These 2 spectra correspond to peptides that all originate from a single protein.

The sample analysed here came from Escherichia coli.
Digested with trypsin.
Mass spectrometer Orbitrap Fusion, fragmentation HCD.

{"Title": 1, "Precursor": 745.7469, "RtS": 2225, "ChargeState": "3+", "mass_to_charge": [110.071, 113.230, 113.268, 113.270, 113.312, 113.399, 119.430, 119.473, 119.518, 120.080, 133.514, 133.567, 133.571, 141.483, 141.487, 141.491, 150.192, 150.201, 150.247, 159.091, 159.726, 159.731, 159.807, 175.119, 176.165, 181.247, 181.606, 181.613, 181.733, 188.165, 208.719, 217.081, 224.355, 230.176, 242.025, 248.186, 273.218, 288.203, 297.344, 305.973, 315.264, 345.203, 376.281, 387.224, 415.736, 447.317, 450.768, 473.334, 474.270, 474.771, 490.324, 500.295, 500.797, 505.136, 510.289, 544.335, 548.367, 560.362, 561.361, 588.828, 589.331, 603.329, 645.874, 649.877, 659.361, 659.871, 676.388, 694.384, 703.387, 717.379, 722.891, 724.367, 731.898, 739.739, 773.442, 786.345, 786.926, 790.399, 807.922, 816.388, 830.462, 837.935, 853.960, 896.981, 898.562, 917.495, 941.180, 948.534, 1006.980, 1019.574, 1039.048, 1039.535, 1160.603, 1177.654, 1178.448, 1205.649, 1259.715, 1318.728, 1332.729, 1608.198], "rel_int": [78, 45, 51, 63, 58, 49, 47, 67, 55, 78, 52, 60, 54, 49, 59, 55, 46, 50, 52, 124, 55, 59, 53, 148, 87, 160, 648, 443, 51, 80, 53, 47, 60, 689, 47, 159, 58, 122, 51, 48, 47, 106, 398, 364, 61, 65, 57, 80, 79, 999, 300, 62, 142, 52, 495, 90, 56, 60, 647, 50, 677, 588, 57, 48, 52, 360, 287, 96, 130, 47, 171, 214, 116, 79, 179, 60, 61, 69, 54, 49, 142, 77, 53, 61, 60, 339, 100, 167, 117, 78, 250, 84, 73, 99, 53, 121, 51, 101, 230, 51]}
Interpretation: [TMT6plex]-DK[TMT6plex]MDAWLSGPN[Deamidated]ANK[TMT6plex] (prob. 99%)
Interpreted peaks:
mz,ion
474.771,b4^2
561.361,y3
603.329,b6^2
510.289,b5^2
376.281,y1
387.224,y5^2
659.871,b7^2
917.495,y7
490.324,y2
676.388,y4
773.442,y5
722.891,b9-H2O^2
948.534,b4
830.462,y6
703.387,b8^2
159.091,W immonium
1205.649,b6
731.898,b9^2
345.203,b1
1318.728,b7
1177.654,a6
694.384,b8-H2O^2
544.335,y3-NH3
739.739,precursor-H2O^3
1019.574,b5
837.935,b11^2
415.736,y6^2
659.361,y4-NH3

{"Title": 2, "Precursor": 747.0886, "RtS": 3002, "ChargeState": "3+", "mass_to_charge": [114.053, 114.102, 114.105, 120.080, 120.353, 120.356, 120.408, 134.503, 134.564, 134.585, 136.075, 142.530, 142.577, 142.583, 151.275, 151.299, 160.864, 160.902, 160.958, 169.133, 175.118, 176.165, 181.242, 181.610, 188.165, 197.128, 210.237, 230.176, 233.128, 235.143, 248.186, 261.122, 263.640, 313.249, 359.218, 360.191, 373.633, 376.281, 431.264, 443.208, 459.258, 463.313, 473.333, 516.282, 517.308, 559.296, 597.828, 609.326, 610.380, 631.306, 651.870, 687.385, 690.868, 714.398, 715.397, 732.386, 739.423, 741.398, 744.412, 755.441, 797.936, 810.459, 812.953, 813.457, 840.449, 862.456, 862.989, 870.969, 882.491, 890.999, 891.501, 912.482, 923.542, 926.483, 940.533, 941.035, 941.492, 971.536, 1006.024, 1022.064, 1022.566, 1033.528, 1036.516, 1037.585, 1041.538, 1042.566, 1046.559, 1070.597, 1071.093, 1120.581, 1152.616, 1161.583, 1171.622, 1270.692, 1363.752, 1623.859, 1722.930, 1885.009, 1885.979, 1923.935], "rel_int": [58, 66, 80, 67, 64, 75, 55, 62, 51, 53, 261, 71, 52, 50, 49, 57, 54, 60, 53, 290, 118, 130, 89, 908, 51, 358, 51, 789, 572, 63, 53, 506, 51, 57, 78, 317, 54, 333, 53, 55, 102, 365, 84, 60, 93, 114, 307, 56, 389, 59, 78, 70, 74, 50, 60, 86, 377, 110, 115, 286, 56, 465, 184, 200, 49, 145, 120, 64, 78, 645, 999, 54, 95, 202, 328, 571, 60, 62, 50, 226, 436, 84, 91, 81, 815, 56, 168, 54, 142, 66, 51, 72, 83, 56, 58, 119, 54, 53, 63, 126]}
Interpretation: VPYVGVDK[TMT6plex]DNLAEFSK[TMT6plex] (prob. 99%)
Interpreted peaks:
mz,ion
891.501,y12^2 13C
890.999,y12^2
941.035,y13^2 13C
810.459,y5
1022.566,y14^2 13C
610.380,y3
739.423,y4
463.313,y2
197.128,b2
376.281,y1
940.533,y13^2
360.191,b3
169.133,a2
755.441,y9^2
136.075,Y immonium
1022.064,y14^2
813.457,y10^2 13C
812.953,y10^2
741.398,precursor-NH3^3
459.258,b4
923.542,y6
1037.585,y7
882.491,y12-NH3^2
687.385,int VDK[TMT6plex]D
120.080,F immonium
715.397,b11^2
516.282,b5
1070.597,y15^2
431.264,a4
1152.616,y8

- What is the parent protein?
  D-galactose/methyl-galactoside binding periplasmic protein MglB (mglB, P0AEE5).

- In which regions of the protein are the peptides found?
  DKMDAWLSGPNANK (213-226), VPYVGVDKDNLAEFSK (316-331).

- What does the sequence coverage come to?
  30 of 332 residues covered (9%).